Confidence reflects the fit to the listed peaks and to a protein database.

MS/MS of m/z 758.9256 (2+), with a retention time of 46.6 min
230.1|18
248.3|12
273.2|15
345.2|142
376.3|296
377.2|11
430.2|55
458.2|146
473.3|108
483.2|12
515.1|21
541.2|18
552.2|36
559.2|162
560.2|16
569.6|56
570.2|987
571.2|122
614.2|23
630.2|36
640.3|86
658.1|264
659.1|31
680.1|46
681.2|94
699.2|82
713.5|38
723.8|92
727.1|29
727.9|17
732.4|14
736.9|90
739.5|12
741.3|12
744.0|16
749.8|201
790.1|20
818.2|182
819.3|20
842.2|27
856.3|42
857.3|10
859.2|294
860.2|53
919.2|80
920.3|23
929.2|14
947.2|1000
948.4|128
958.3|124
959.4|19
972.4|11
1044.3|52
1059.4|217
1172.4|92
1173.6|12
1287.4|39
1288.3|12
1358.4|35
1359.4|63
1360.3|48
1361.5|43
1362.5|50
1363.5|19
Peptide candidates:
1. (+229.16)-DITVC(+57.02)EPPK(+229.16) | about even
2. (+229.16)-DLTVC(+57.02)EPPK(+229.16) | about even
I/L variants: identical fragment masses.
Identified fragments (first sequence): 947.2 = b6, 570.2 = y3, 376.3 = y1, 859.2 = y5, 658.1 = b4, 1059.4 = y7, 749.8 = precursor-H2O^2, 818.2 = b5, 559.2 = b3, 458.2 = b2, 345.2 = b1, 948.4 = b6+i, 958.3 = y6, 571.2 = y3+i, 473.3 = y2, 681.2 = y4-H2O, 1172.4 = y8, 640.3 = b4-H2O, 699.2 = y4, 919.2 = a6, 860.2 = y5+i, 1044.3 = b7, 630.2 = a4, 552.2 = y3-H2O, 659.1 = b4+i, 842.2 = y5-NH3, 819.3 = b5+i, 959.4 = y6+i, 560.2 = b3+i, 1173.6 = y8+i, 377.2 = y1+i

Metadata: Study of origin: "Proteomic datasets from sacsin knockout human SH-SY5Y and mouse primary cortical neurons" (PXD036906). The sample was taken from Mus musculus. Digestion protease: trypsin. Fragmentation = CID. Fragment masses are of low resolution, good to about 0.5 m/z.